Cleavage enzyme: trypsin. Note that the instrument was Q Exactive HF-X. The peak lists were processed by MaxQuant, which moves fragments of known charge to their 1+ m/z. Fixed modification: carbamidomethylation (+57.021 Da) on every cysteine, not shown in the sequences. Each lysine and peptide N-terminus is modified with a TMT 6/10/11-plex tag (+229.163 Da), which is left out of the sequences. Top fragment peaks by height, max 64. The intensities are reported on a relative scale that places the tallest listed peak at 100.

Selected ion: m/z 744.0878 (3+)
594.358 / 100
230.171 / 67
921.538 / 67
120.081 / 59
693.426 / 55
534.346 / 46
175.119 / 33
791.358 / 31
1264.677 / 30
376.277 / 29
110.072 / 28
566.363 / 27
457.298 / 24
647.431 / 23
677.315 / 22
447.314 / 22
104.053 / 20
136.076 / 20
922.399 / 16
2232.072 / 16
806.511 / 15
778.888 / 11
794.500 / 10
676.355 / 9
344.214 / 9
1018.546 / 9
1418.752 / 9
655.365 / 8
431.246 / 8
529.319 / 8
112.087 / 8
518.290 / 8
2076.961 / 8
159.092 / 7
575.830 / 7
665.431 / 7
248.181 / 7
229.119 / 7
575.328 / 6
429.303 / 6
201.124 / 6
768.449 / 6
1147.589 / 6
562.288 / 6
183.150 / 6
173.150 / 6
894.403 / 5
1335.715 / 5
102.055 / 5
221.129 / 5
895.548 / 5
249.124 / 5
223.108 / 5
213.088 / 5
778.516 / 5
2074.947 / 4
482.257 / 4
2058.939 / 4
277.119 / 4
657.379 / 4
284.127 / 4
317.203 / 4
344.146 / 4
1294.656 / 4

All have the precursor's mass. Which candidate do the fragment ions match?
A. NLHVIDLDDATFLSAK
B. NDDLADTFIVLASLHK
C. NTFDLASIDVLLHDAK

Candidate A, NLHVIDLDDATFLSAK. b and y ions matched in the spectrum: 16 for A, 2 for B and 4 for C.

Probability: 0.99
Matched peaks: 376.277 y1+, 447.314 y2+, 534.346 y3+, 647.431 y4+, 794.500 y5+, 895.548 y6+, 655.365 y10++, 344.214 b1+, 457.298 b2+, 594.358 b3+, 693.426 b4+, 806.511 b5+, 921.538 b6+, 575.328 b8++, 1264.677 b9+, 1335.715 b10+, 1418.752 b11-H2O+, 429.303 a2+, 566.363 a3+, 665.431 a4+, 778.516 a5+, 201.124 int(LS), 221.129 int(TF-CO), 229.119 int(ID), 249.124 int(TF), 344.146 int(DLD), 110.072 H immonium, 120.081 F immonium, 230.171 whole tag, 575.830 b8++ M+1